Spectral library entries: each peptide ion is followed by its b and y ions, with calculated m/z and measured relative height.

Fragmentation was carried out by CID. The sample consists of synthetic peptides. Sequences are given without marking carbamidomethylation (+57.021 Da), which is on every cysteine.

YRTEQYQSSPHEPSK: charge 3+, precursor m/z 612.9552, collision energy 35
- (211.113 1) [b3^2]
- (234.145 5) [y2]
- (275.635 2) [b4^2]
- (299.153 4) [y5^2]
- (320.172 5) [b2]
- (331.198 35) [y3]
- (339.664 5) [b5^2]
- (347.680 18) [y6^2]
- (391.196 8) [y7^2]
- (421.196 20) [b6^2]
- (421.219 20) [b3]
- (434.712 7) [y8^2]
- (460.240 8) [y4]
- (485.225 12) [b7^2]
- (498.741 5) [y9^2]
- (528.741 17) [b8^2]
- (550.262 15) [b4]
- (572.257 12) [b9^2]
- (580.273 20) [y10^2]
- (597.299 16) [y5]
- (644.302 4) [y11^2]
- (678.321 47) [b5]
- (689.313 24) [b11^2]
- (694.352 60) [y6]
- (708.823 3) [y12^2]
- (753.834 100) [b12^2]
- (759.347 5) [y13^2]
- (781.384 22) [y7]
- (802.360 8) [b13^2]
- (837.398 14) [y14^2]
- (841.384 25) [b6]
- (845.876 29) [b14^2]
- (868.416 59) [y8]
- (969.442 11) [b7]
- (996.474 6) [y9]
- (1056.474 4) [b8]
- (1143.506 7) [b9]
- (1159.538 1) [y10]
- (1240.559 1) [b10]
- (1377.618 1) [b11]

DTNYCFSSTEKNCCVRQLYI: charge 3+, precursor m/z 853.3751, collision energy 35
- (295.165 8) [y2]
- (331.125 2) [b3]
- (396.242 1) [y6^2]
- (408.249 1) [y3]
- (476.258 1) [y7^2]
- (494.188 4) [b4]
- (536.308 1) [y4]
- (556.273 2) [y8^2]
- (613.294 2) [y9^2]
- (654.219 5) [b5]
- (667.272 2) [b11^2]
- (677.342 3) [y10^2]
- (692.409 8) [y5]
- (724.293 4) [b12^2]
- (741.863 9) [y11^2]
- (791.477 6) [y6]
- (792.387 11) [y12^2]
- (801.287 12) [b6]
- (804.309 25) [b13^2]
- (879.419 15) [y14^2]
- (884.324 1) [b14^2]
- (888.319 6) [b7]
- (933.858 3) [b15^2]
- (951.508 2) [y7]
- (952.953 11) [y15^2]
- (975.351 4) [b8]
- (1011.909 7) [b16^2]
- (1032.969 38) [y16^2]
- (1075.938 9) [b17^2]
- (1076.399 12) [b9]
- (1111.539 3) [y8]
- (1114.500 22) [y17^2]
- (1132.480 100) [b18^2]
- (1171.522 15) [y18^2]
- (1205.442 7) [b10]
- (1214.012 40) [b19^2]
- (1222.046 1) [y19^2]
- (1225.582 1) [y9]
- (1333.536 1) [b11]
- (1447.579 1) [b12]
- (1607.610 1) [b13]

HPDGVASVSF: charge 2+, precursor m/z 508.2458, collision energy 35
- (166.086 31) [y1]
- (235.119 7) [b2]
- (253.118 67) [y2]
- (289.140 1) [b6^2]
- (332.656 1) [b7^2]
- (350.146 1) [b3]
- (352.187 7) [y3]
- (382.190 10) [b8^2]
- (407.167 3) [b4]
- (425.706 99) [b9^2]
- (439.219 7) [y4]
- (577.273 12) [b6]
- (609.324 4) [y6]
- (664.305 11) [b7]
- (666.346 1) [y7]
- (763.373 100) [b8]
- (781.373 1) [y8]
- (850.405 53) [b9]
- (878.425 1) [y9]

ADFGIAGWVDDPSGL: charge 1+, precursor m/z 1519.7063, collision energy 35
- (488.235 2) [y5]
- (504.245 2) [b5]
- (575.282 5) [b6]
- (603.262 2) [y6]
- (632.304 8) [b7]
- (702.330 8) [y7]
- (818.383 46) [b8]
- (888.410 13) [y8]
- (917.452 53) [b9]
- (945.431 35) [y9]
- (1016.468 33) [y10]
- (1032.479 20) [b10]
- (1129.552 22) [y11]
- (1147.505 100) [b11]
- (1186.574 10) [y12]
- (1244.558 2) [b12]
- (1331.590 22) [b13]
- (1333.642 13) [y13]
- (1388.612 27) [b14]
- (1448.669 1) [y14]

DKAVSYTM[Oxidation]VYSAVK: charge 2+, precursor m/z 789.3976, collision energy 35
- (244.129 6) [b2]
- (246.181 3) [y2]
- (315.166 11) [b3]
- (317.218 4) [y3]
- (383.193 1) [b7^2]
- (404.250 11) [y4]
- (407.212 1) [y7^2]
- (414.235 27) [b4]
- (456.710 1) [b8^2]
- (457.736 1) [y8^2]
- (501.267 6) [b5]
- (506.244 1) [b9^2]
- (539.268 1) [y9^2]
- (567.314 12) [y5]
- (582.784 1) [y10^2]
- (631.292 2) [b11^2]
- (632.318 1) [y11^2]
- (664.330 12) [b6]
- (666.382 8) [y6]
- (666.811 8) [b12^2]
- (667.837 5) [y12^2]
- (716.345 3) [b13^2]
- (731.884 34) [y13^2]
- (765.378 5) [b7]
- (813.417 8) [y7]
- (912.413 2) [b8]
- (914.465 28) [y8]
- (1011.482 7) [b9]
- (1077.529 27) [y9]
- (1164.561 100) [y10]
- (1174.545 10) [b10]
- (1261.577 3) [b11]
- (1263.629 34) [y11]
- (1332.614 8) [b12]
- (1334.666 34) [y12]
- (1431.682 10) [b13]

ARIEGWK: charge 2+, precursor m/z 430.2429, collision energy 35
- (147.113 18) [y1]
- (228.146 6) [b2]
- (260.132 1) [y4^2]
- (264.150 1) [b5^2]
- (316.674 1) [y5^2]
- (333.192 6) [y2]
- (341.230 3) [b3]
- (357.190 9) [b6^2]
- (390.214 39) [y3]
- (394.724 2) [y6^2]
- (470.272 49) [b4]
- (519.256 3) [y4]
- (527.294 24) [b5]
- (632.340 11) [y5]
- (713.373 100) [b6]
- (788.441 1) [y6]

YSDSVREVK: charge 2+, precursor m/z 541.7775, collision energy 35
- (246.181 37) [y2]
- (251.103 7) [b2]
- (266.166 1) [y4^2]
- (315.700 1) [y5^2]
- (354.669 1) [b6^2]
- (359.216 16) [y6^2]
- (366.130 6) [b3]
- (375.224 2) [y3]
- (416.730 20) [y7^2]
- (419.190 3) [b7^2]
- (453.162 2) [b4]
- (460.246 28) [y8^2]
- (468.725 2) [b8^2]
- (531.325 9) [y4]
- (552.230 1) [b5]
- (630.393 7) [y5]
- (708.331 5) [b6]
- (717.425 31) [y6]
- (832.452 29) [y7]
- (837.374 100) [b7]
- (919.484 13) [y8]
- (936.442 43) [b8]

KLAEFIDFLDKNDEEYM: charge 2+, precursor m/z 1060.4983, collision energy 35
- (313.122 2) [y2]
- (313.223 2) [b3]
- (442.164 4) [y3]
- (442.266 4) [b4]
- (522.203 1) [y8^2]
- (539.303 1) [b9^2]
- (571.207 5) [y4]
- (578.745 1) [y9^2]
- (589.334 6) [b5]
- (652.279 2) [y10^2]
- (660.864 1) [b11^2]
- (686.234 1) [y5]
- (702.419 22) [b6]
- (717.885 3) [b12^2]
- (766.335 3) [y12^2]
- (775.398 14) [b13^2]
- (800.277 4) [y6]
- (817.445 42) [b7]
- (839.869 16) [y13^2]
- (839.920 16) [b14^2]
- (904.390 54) [y14^2]
- (904.441 54) [b15^2]
- (928.372 25) [y7]
- (964.514 23) [b8]
- (985.973 100) [b16^2]
- (996.451 25) [y16^2]
- (1043.399 23) [y8]
- (1077.598 30) [b9]
- (1156.483 12) [y9]
- (1192.625 38) [b10]
- (1303.551 33) [y10]
- (1320.720 10) [b11]
- (1418.578 21) [y11]
- (1434.763 5) [b12]
- (1531.662 8) [y12]
- (1549.790 13) [b13]
- (1678.730 13) [y13]
- (1678.832 13) [b14]
- (1807.773 5) [y14]
- (1807.875 5) [b15]
- (1878.810 5) [y15]
- (1970.938 1) [b16]
- (1991.894 2) [y16]

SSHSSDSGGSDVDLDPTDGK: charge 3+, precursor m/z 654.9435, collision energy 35
- (204.134 2) [y2]
- (259.134 2) [y5^2]
- (301.114 1) [b6^2]
- (312.130 1) [b3]
- (319.161 2) [y3]
- (373.141 2) [b8^2]
- (373.190 2) [y7^2]
- (399.162 2) [b4]
- (401.652 3) [b9^2]
- (420.209 3) [y4]
- (430.703 2) [y8^2]
- (445.168 2) [b10^2]
- (480.238 9) [y9^2]
- (486.194 1) [b5]
- (502.681 39) [b11^2]
- (517.262 48) [y5]
- (537.751 2) [y10^2]
- (552.215 54) [b12^2]
- (581.267 6) [y11^2]
- (601.221 20) [b6]
- (609.729 47) [b13^2]
- (609.778 47) [y12^2]
- (632.289 65) [y6]
- (638.289 8) [y13^2]
- (666.271 16) [b14^2]
- (681.805 9) [y14^2]
- (688.253 3) [b7]
- (723.784 74) [b15^2]
- (739.318 7) [y15^2]
- (745.275 36) [b8]
- (745.373 36) [y7]
- (772.311 2) [b16^2]
- (802.296 6) [b9]
- (822.835 3) [b17^2]
- (826.350 2) [y17^2]
- (860.400 100) [y8]
- (880.348 19) [b18^2]
- (889.328 6) [b10]
- (908.859 2) [b19^2]
- (938.396 2) [y19^2]
- (959.468 13) [y9]
- (1004.355 17) [b11]
- (1074.495 4) [y10]
- (1103.424 3) [b12]
- (1161.527 10) [y11]
- (1218.451 1) [b13]
- (1218.548 1) [y12]
- (1331.535 1) [b14]
- (1446.562 1) [b15]

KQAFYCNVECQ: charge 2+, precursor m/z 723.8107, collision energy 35
- (257.161 2) [b2]
- (307.107 38) [y2]
- (328.198 4) [b3]
- (436.150 16) [y3]
- (456.705 1) [b7^2]
- (475.266 26) [b4]
- (506.239 3) [b8^2]
- (535.218 9) [y4]
- (570.761 4) [b9^2]
- (638.330 44) [b5]
- (649.261 17) [y5]
- (650.776 34) [b10^2]
- (798.360 25) [b6]
- (809.292 39) [y6]
- (912.403 13) [b7]
- (972.355 39) [y7]
- (1011.472 83) [b8]
- (1119.423 14) [y8]
- (1140.514 100) [b9]
- (1190.460 10) [y9]
- (1300.545 50) [b10]
- (1318.519 1) [y10]

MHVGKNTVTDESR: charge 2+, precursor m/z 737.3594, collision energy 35
- (262.151 15) [y2]
- (269.107 53) [b2]
- (334.171 1) [b6^2]
- (368.175 45) [b3]
- (391.194 24) [y3]
- (404.196 1) [y7^2]
- (425.197 5) [b4]
- (434.229 1) [b8^2]
- (461.217 1) [y8^2]
- (506.221 4) [y4]
- (525.265 1) [y9^2]
- (553.292 14) [b5]
- (603.310 37) [y11^2]
- (607.268 19) [y5]
- (650.304 4) [b12^2]
- (667.334 6) [b6]
- (671.839 42) [y12^2]
- (706.337 20) [y6]
- (768.382 4) [b7]
- (807.384 21) [y7]
- (867.451 9) [b8]
- (921.427 69) [y8]
- (968.498 3) [b9]
- (1049.522 18) [y9]
- (1083.525 28) [b10]
- (1106.544 100) [y10]
- (1205.612 86) [y11]
- (1212.568 24) [b11]
- (1299.600 2) [b12]
- (1342.671 1) [y12]

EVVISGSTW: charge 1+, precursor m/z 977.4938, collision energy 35
- (306.145 7) [y2]
- (328.187 8) [b3]
- (393.177 3) [y3]
- (441.271 15) [b4]
- (450.198 3) [y4]
- (528.303 27) [b5]
- (537.230 88) [y5]
- (585.324 38) [b6]
- (650.314 100) [y6]
- (672.356 56) [b7]
- (749.383 40) [y7]
- (773.404 94) [b8]
- (848.451 1) [y8]